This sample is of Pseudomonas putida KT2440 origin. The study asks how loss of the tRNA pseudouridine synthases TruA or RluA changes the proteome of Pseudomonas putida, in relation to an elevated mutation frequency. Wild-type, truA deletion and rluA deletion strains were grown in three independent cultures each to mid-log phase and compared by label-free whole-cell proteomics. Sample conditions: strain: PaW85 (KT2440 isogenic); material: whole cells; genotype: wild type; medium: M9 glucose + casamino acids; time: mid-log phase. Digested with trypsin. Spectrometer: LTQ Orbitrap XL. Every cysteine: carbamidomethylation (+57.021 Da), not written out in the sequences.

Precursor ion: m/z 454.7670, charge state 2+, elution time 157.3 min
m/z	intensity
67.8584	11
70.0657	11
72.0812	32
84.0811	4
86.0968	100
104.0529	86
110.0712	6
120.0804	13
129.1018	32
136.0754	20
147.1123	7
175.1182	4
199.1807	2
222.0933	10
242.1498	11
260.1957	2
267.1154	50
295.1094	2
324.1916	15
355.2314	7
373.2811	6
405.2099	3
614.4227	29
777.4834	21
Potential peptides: {"MYLQLLK": "99%"}
Molecular formula: C43H73N9O10S
Monoisotopic mass: 907.5201 Da
Mass error: -0.7 ppm
Explained intensity: 78%
Cleavages seen: 5 of 6
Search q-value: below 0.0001
Protein: 4-hydroxybenzoate octaprenyltransferase (ubiA, Q88C65)
Neutral mass: 907.519 Da
Stretches of unproven order: L3-Q4
Peak labels:
- 84.08: K-NH3 immonium
- 86.10: L/I immonium
- 104.05: M immonium
- 129.10: y1-H2O+
- 136.08: Y immonium
- 147.11: y1+
- 242.15: int. LQ
- 260.20: y2+
- 267.12: a2+
- 295.11: b2+
- 355.23: int. LQL
- 373.28: y3+
- 405.21: int. YLQ
- 614.42: y5+
- 777.48: y6+